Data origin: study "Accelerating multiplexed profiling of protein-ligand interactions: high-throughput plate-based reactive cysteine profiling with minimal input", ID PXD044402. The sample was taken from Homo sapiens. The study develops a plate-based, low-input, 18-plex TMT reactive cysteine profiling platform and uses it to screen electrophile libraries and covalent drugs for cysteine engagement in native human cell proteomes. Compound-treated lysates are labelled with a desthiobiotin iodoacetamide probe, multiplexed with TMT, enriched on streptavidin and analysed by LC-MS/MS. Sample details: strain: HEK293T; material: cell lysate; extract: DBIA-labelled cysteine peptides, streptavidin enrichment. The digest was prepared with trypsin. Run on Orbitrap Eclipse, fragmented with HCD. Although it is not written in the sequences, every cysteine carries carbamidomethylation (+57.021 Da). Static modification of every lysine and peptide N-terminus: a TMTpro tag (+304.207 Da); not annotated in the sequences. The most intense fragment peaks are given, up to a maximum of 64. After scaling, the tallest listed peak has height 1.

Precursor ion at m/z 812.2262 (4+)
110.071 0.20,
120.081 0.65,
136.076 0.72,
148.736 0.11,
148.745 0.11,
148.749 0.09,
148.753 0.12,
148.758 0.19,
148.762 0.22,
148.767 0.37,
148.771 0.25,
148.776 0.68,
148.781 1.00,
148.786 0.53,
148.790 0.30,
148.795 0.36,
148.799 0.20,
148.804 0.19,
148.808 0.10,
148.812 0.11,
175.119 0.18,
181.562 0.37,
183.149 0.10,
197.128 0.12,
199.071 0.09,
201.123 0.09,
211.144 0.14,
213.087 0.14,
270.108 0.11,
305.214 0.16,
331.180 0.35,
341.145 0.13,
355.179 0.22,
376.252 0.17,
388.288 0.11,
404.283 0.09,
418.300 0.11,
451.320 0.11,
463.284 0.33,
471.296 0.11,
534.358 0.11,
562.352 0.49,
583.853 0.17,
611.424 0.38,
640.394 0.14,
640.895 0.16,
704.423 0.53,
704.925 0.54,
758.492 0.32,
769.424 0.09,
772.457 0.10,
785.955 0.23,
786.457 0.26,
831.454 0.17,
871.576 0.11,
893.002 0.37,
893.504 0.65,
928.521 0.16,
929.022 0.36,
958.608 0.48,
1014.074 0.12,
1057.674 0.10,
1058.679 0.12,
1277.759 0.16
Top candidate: VVGRPQPQLQYVDALGYVSLFPLLLR - 99%
Elemental formula: C147[13C]7H246N36[15N]2O38 | Monoisotopic mass: 3244.8661 Da | Precursor mass error: +3.0 ppm | Cleavages seen: 15 of 25 | Protein match: Mannosyl-oligosaccharide glucosidase (MOGS, Q13724) | Location: 675-700 | Species: Homo sapiens | Order not shown by the fragments: V2-Q6, P7-Q8, V12-D13, G16-Y17, P22-L25
Annotation:
110.071 0.20 ?,
120.081 0.65 imm F,
136.076 0.72 imm Y,
148.736 0.11 ?,
148.745 0.11 ?,
148.749 0.09 ?,
148.753 0.12 ?,
148.758 0.19 ?,
148.762 0.22 ?,
148.767 0.37 ?,
148.771 0.25 ?,
148.776 0.68 ?,
148.781 1.00 ?,
148.786 0.53 ?,
148.790 0.30 ?,
148.795 0.36 ?,
148.799 0.20 ?,
148.804 0.19 ?,
148.808 0.10 ?,
148.812 0.11 ?,
175.119 0.18 y1,
181.562 0.37 ?,
183.149 0.10 ?,
197.128 0.12 ?,
199.071 0.09 ?,
201.123 0.09 ?,
211.144 0.14 ?,
213.087 0.14 ?,
270.108 0.11 ?,
305.214 0.16 intact tag,
331.180 0.35 ?,
341.145 0.13 ?,
355.179 0.22 ?,
376.252 0.17 ?,
388.288 0.11 ?,
404.283 0.09 b1,
418.300 0.11 ?,
451.320 0.11 ?,
463.284 0.33 ?,
471.296 0.11 b6(2+),
534.358 0.11 ?,
562.352 0.49 ?,
583.853 0.17 b8(2+),
611.424 0.38 y5,
640.394 0.14 b9(2+),
640.895 0.16 b9(2+) iso1,
704.423 0.53 b10(2+),
704.925 0.54 b10(2+) iso1,
758.492 0.32 y6,
769.424 0.09 ?,
772.457 0.10 ?,
785.955 0.23 b11(2+),
786.457 0.26 b11(2+) iso1,
831.454 0.17 ?,
871.576 0.11 y7,
893.002 0.37 b13(2+),
893.504 0.65 b13(2+) iso1,
928.521 0.16 b14(2+),
929.022 0.36 ?,
958.608 0.48 y8,
1014.074 0.12 ?,
1057.674 0.10 y9,
1058.679 0.12 y9 iso1,
1277.759 0.16 y11